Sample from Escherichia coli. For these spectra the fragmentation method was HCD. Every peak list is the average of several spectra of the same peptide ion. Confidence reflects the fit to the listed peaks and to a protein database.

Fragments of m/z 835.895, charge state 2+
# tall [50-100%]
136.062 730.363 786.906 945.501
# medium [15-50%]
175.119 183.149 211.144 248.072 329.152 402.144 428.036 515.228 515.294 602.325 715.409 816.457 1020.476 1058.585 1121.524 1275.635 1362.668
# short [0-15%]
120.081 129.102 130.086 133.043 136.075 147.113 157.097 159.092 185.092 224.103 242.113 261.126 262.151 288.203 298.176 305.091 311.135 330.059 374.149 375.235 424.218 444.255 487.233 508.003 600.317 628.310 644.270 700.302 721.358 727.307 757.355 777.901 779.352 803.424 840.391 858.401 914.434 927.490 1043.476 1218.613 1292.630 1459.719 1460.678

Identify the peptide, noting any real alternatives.
  IPSGC(cam)IETLSAS(ph)LSR (strong, 95%)

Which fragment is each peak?
y(1) 175.119; y(2) 262.151; y(3) 375.235; y(6) 700.302; y(8) 914.434; y(9) 1043.476; y(14)^2+ 779.352; b(2) 211.144; b(3) 298.176; b(5) 515.228; b(6) 628.310; b(7) 757.355; b(8) 858.401; y(4)-98 444.255; y(5)-98 515.294; y(6)-98 602.325; y(7)-98 715.409; y(8)-98 816.457; y(9)-98 945.501; y(10)-98 1058.585; y(11)-98 1218.613; y(12)-98 1275.635; y(13)-98 1362.668; y(14)-98 1459.719; y(14)-98^2+ 730.363; b(8)-18 840.391; a(2) 183.149; a(5) 487.233; a(6) 600.317; prec-98^2+ 786.906; PS-28 internal 157.097; PS internal 185.092; PSG-18 internal 224.103; PSG internal 242.113; SGC(cam) internal 305.091; PSGC(cam) internal 402.144; PSGC(cam)IE internal 644.270; immonium C(cam) 133.043

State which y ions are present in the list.
y1, y2, y3, y6, y8, y9 and y14.